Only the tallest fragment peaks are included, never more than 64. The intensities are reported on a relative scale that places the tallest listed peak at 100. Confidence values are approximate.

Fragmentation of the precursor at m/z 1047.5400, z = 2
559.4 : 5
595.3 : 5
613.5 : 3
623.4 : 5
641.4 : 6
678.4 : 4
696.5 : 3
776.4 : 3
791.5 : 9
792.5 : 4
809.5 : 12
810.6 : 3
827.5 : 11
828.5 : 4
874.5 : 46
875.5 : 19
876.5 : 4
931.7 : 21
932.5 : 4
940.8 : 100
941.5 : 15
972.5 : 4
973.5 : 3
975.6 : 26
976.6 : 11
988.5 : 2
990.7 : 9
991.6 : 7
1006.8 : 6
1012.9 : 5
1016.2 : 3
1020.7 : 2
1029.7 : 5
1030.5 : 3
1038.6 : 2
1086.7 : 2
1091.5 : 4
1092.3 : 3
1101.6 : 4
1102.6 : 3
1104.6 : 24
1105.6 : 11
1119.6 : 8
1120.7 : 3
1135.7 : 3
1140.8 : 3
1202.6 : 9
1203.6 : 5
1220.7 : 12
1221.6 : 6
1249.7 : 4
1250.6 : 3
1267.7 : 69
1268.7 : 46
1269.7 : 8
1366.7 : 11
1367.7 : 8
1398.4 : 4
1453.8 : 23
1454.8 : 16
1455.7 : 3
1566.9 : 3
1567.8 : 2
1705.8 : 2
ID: ITPDTLSVYETPSMGLLEK (99%)
Formula: C93H152N20O32S; Theoretical neutral mass: 2093.0602 Da; Precursor mass error: +2.5 ppm; Explained intensity: 83%; Bonds covered: 10 of 18; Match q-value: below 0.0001; Precursor neutral mass: 2093.065 Da
Fragment assignments:
559.4  y5
613.5  a6
623.4  b6-H2O
641.4  b6
809.5  b8-H2O
810.6  b8-H2O isotope
827.5  b8
828.5  b8 isotope
874.5  y8
875.5  y8 isotope
931.7  y17-H2O^2
940.8  y17^2
972.5  b9-H2O
975.6  y9
976.6  y9 isotope
990.7  b9
991.6  b9 isotope
1038.6  p-H2O^2
1086.7  y10-H2O
1101.6  b10-H2O
1102.6  b10-H2O isotope
1104.6  y10
1105.6  y10 isotope
1119.6  b10
1120.7  b10 isotope
1202.6  b11-H2O
1203.6  b11-H2O isotope
1220.7  b11
1221.6  b11 isotope
1249.7  y11-H2O
1267.7  y11
1268.7  y11 isotope
1366.7  y12
1367.7  y12 isotope
1453.8  y13
1454.8  y13 isotope
1566.9  y14
1567.8  y14 isotope
1705.8  b16

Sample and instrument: Source organism: Magallana gigas. Protease for the digest: trypsin. Fragment masses are of low resolution, good to about 0.5 m/z.